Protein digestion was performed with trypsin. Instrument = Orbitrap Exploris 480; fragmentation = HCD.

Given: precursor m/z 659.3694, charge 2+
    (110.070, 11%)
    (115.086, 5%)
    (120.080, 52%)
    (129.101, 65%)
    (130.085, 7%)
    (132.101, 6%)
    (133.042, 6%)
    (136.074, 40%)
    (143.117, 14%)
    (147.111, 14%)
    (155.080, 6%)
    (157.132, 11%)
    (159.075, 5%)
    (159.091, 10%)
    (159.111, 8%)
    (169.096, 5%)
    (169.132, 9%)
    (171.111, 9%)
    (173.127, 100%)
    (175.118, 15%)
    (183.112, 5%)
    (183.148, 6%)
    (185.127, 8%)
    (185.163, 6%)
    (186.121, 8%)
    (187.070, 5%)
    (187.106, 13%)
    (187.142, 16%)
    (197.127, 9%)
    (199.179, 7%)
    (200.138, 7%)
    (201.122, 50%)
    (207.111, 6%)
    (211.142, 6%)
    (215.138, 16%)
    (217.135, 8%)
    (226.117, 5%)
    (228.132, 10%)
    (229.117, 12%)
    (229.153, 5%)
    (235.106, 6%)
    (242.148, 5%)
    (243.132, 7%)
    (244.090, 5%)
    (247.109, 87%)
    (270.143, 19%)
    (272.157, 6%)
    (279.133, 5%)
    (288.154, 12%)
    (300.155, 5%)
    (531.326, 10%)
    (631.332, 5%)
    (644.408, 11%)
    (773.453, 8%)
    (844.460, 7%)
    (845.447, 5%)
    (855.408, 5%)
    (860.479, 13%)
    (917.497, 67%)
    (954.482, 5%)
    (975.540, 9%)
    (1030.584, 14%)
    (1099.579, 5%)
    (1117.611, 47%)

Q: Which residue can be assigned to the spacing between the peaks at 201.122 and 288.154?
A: Taking the difference yields 87.032, in agreement with serine (S), residue mass 87.032.

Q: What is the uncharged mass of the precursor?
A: 1316.724 Da, the result of (m/z minus 1.00728) times 2.

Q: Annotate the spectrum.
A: 175.118 -> y1 +R | 531.326 -> y5 | 644.408 -> y6 +L | 773.453 -> y7 +E | 860.479 -> y8 +S | 917.497 -> y9 +G | 1030.584 -> y10 +L | 1117.611 -> y11 +S | 201.122 -> b2 +TV | 288.154 -> b3 +S | 183.112 -> b2-H2O | 270.143 -> b3-H2O | 173.127 -> a2

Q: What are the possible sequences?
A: TVSLGSELSGIVR, probability 0.99

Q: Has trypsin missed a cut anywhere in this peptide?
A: Missed cleavages: none.

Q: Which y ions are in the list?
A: y1, y5, y6, y7, y8, y9, y10 and y11.

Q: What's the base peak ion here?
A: Peak at m/z 173.127, assigned a2: the first 2 residues (TV), charge 1+, minus CO.